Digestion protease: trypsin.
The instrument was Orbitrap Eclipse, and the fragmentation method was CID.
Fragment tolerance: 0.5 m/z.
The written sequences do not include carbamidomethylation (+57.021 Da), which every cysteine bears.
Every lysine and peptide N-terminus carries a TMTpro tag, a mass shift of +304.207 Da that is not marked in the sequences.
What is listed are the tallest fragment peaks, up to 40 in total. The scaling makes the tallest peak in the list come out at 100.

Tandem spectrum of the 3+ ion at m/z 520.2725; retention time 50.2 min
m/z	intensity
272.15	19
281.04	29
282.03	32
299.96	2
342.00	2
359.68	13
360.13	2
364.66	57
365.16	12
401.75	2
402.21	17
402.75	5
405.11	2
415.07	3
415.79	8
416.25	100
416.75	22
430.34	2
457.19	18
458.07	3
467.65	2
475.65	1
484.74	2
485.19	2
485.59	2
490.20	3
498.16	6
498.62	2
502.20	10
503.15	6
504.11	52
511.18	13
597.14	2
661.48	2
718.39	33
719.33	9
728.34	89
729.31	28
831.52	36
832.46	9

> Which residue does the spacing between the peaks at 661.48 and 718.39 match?
It works out to 56.91, which fits glycine (G) (residue mass 57.02).

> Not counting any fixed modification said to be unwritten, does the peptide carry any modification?
None to report.

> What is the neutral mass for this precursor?
The calculation (m/z − 1.00728) × 3 returns 1557.796 Da.

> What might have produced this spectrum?
VEQGIPEDDPR (prob. 99%)

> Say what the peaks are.
  272.15 y_2
  359.68 b_4^2+
  364.66 y_6^2+
  416.25 b_5^2+
  502.20 y_4
  661.48 b_3
  718.39 b_4
  719.33 b_4 isotope
  728.34 y_6
  729.31 y_6 isotope
  831.52 b_5
  832.46 b_5 isotope

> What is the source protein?
K(+)-insensitive pyrophosphate-energized proton pump (hppA, A0A291QC56), residues 234 to 244.

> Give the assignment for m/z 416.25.
The peak at m/z 416.25 is assigned to b_5^2+, which represents the first 5 residues (VEQGI), charge 2+.

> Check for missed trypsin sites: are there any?
None.